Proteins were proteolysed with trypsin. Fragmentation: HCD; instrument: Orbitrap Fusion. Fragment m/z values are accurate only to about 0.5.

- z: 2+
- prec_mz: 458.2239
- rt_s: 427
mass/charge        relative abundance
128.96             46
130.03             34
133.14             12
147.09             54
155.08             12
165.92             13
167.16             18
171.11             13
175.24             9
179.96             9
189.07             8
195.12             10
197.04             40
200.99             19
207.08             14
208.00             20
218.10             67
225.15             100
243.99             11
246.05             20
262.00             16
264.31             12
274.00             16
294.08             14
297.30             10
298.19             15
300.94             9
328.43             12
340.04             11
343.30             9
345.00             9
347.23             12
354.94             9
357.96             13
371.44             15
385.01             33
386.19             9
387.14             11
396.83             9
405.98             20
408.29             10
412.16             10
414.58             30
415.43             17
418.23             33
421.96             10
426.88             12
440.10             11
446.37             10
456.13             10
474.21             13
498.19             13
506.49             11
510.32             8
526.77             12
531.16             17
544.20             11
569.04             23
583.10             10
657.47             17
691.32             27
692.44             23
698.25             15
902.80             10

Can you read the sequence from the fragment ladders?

A neutral mass of 914.433 Da follows from the precursor at m/z 458.2239 with charge 2+.

The y series is read from the C-terminus and starts from water plus a proton (19.018):
y1 147.09: +128.07 = K/Q
y2 218.10: +71.01 = A
y3 347.23: +129.13 = E
y4 418.23: +71.00 = A
y5 531.16: +112.93 = L/I
y6 691.32: +160.16 = C(+57.02)
MH+ minus the last y ion: 224.12 = a gap that fits H + S (order open)

b series, read from the N-terminus, starting from a proton (1.007):
b2 225.15: +224.14 = a gap that fits H + S (order open)
b3 385.01: +159.86 = C(+57.02)
b4 498.19: +113.18 = L/I
b6 698.25: +200.06 = a gap that fits A + E, or L/I + S, or T + V (order open)
MH+ minus water minus the last b ion: 199.18 = a gap that fits A + K/Q (order open)

Partial sequence: [gap 224.14]C[Carbamidomethyl]LAEA(K/Q). Mass does not tell L from I, so L stands for either.

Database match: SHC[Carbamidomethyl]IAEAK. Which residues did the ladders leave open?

224.14 = SH (calculated 224.091)
Whole peptide: calculated 914.428 Da, measured 914.433.

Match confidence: 99%
Matched peaks:
y1: 147.09
a2: 197.04
b2-H2O: 207.08
y2: 218.10
b2: 225.15
y3: 347.23
b3: 385.01
b3 iso1: 386.19
y4: 418.23
b4: 498.19
y5: 531.16
y6: 691.32
b6: 698.25